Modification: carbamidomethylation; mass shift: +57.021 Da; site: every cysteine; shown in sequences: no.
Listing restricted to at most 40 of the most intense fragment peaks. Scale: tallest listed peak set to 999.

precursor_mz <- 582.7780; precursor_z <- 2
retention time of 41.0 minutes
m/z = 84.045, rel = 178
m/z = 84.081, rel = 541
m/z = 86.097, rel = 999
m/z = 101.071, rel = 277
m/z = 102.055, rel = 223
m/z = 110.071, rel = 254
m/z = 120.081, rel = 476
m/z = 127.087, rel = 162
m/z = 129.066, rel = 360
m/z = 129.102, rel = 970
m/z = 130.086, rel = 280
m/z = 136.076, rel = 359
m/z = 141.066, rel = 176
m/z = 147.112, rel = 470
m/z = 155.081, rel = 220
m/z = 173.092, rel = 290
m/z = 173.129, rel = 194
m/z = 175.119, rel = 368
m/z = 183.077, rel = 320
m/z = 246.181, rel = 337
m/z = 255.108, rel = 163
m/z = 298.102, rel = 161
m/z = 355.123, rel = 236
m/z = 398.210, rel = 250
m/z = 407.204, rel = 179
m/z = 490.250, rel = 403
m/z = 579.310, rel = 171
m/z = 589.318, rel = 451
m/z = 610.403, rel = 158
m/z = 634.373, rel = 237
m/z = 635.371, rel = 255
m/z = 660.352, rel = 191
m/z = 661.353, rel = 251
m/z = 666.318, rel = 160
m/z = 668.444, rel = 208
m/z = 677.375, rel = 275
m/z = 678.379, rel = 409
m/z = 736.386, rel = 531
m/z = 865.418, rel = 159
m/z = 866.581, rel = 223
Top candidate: AGGNEFVDEVK - near certain, 99%
Modifications: none; Elemental formula: C50H77N13O19; Monoisotopic mass: 1163.5459 Da; Precursor mass error: -3.8 ppm; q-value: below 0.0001; Protein: Histone H2A (DPMN_026831, A0A9D4LTB6); Protein positions: 235-245; Precursor neutral mass: 1163.541 Da
Interpreted peaks: 147.112 [y(1)], 246.181 [y(2)], 490.250 [y(4)], 589.318 [y(5)], 736.386 [y(6)], 129.066 [b(2)], 129.102 [y(1)-H2O], 130.086 [y(1)-NH3], 101.071 [a(2)], 84.045 [imm. E-H2O], 84.081 [imm. K-NH3], 102.055 [imm. E], 120.081 [imm. F]

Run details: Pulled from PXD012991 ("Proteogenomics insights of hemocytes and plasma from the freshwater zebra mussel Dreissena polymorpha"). Taxon: Dreissena polymorpha. Proteins were subjected to digestion with trypsin. The peptides were measured on Q Exactive.